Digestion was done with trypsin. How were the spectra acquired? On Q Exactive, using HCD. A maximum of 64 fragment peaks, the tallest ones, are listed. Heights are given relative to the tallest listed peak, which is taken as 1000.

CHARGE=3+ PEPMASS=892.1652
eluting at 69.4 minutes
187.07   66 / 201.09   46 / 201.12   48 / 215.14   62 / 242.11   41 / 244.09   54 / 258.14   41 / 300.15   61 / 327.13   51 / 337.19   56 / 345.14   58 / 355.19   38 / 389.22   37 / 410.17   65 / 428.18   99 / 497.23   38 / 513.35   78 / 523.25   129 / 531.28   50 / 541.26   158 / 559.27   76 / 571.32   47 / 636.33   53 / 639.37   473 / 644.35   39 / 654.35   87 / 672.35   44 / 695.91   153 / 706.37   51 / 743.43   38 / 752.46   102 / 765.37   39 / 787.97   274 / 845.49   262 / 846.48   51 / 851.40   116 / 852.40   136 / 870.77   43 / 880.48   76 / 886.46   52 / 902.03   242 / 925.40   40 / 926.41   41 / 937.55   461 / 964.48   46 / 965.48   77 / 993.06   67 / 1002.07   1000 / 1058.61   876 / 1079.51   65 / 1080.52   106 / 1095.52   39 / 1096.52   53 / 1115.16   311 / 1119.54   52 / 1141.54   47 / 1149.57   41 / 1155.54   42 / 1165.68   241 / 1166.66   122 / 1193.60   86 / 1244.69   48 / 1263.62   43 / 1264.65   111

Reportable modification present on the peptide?
None.

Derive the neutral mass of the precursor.
Take the m/z, subtract 1.00728, multiply what remains by 3, and you get 2673.474 Da.

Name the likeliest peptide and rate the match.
{"GEGTTLIEALDAILPPSRPTEKPLR": "high, 99%"}

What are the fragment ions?
187.07 is b2, 201.09 is int. EA, 215.14 is int. TL, 244.09 is b3, 258.14 is int. EK, 300.15 is int. ALD, 327.13 is b4-H2O, 345.14 is b4, 428.18 is b5-H2O, 513.35 is y4, 531.28 is a6, 541.26 is b6-H2O, 559.27 is b6, 639.37 is y11²⁺, 654.35 is b7-H2O, 672.35 is b7, 695.91 is y12²⁺, 787.97 is y14²⁺, 845.49 is y15²⁺, 902.03 is y16²⁺, 937.55 is y17²⁺, 993.06 is y18-H2O²⁺, 1002.07 is y18²⁺, 1058.61 is y19²⁺, 1115.16 is y20²⁺, 1165.68 is y21²⁺

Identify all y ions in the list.
y4, y11, y12, y14, y15, y16, y17, y18, y19, y20 and y21.